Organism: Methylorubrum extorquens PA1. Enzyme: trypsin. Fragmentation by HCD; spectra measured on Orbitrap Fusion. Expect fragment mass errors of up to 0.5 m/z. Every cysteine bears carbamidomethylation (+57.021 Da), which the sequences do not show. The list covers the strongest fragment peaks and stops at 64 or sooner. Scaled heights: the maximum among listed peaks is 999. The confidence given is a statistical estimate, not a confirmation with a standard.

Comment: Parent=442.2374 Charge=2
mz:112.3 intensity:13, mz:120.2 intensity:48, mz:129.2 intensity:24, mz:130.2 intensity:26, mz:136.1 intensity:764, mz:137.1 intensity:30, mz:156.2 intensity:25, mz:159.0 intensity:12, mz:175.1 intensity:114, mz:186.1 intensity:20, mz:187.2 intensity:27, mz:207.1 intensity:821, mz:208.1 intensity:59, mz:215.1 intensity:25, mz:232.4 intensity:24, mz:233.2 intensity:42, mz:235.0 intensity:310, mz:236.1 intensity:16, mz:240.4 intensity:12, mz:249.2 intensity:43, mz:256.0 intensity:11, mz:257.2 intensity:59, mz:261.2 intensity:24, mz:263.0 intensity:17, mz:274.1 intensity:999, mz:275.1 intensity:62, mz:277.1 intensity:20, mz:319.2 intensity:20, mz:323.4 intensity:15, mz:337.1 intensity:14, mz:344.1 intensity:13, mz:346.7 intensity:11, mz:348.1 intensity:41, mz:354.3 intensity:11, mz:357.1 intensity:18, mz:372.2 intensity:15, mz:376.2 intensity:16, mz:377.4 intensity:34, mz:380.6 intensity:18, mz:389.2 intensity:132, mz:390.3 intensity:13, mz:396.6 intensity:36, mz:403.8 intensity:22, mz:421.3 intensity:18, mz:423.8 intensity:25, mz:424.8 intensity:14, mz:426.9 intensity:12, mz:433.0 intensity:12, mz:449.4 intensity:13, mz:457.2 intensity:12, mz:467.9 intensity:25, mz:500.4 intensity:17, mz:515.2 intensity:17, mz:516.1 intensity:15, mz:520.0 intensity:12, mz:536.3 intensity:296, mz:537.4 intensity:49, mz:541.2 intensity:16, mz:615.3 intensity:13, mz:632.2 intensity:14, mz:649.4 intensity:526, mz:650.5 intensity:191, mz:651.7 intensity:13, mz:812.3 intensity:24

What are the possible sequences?
AYLFDVR, probability 0.99

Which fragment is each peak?
imm F at 120.2, imm Y at 136.1, y1 at 175.1, a2 at 207.1, b2 at 235.0, y2-NH3 at 257.2, y2 at 274.1, b3 at 348.1, y3 at 389.2, y3 isotope at 390.3, y4 at 536.3, y4 isotope at 537.4, y5 at 649.4, y5 isotope at 650.5

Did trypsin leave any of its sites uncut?
Zero.

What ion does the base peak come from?
That's y2 at m/z 274.1, in other words the last 2 residues (VR), charge 1+.